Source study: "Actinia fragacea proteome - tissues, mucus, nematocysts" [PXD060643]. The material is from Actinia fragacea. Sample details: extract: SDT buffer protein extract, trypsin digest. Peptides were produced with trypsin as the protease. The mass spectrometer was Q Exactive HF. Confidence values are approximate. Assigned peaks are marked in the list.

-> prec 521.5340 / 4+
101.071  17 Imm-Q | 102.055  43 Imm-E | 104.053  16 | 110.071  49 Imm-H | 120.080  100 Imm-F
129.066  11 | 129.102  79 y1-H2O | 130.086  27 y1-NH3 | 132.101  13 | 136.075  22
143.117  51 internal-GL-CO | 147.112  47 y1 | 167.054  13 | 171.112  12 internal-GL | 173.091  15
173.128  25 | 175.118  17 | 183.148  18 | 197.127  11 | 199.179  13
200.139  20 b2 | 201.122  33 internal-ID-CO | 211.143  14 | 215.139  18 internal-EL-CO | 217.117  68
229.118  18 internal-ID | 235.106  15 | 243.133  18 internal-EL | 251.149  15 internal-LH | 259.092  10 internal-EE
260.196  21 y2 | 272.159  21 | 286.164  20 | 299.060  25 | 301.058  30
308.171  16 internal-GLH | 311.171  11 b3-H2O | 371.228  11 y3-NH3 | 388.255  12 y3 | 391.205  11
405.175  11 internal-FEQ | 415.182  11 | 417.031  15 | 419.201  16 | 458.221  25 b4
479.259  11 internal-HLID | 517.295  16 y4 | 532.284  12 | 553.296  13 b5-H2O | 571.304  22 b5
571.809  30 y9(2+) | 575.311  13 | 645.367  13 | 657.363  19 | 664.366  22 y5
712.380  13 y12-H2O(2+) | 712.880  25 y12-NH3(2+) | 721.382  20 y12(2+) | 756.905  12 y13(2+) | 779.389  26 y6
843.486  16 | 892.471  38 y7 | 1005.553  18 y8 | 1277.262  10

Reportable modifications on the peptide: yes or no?
No reportable modification.

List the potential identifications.
AKEELAEGLHLIDFEQLK
Reliability: 0.99

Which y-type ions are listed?
y1, y2, y3, y4, y5, y6, y7, y8, y9, y12 and y13.

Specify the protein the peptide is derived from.
Coiled-coil domain-containing protein 96-like (LOC116302792, A0A6P8ILZ6, Actinia tenebrosa), residues 343 to 360.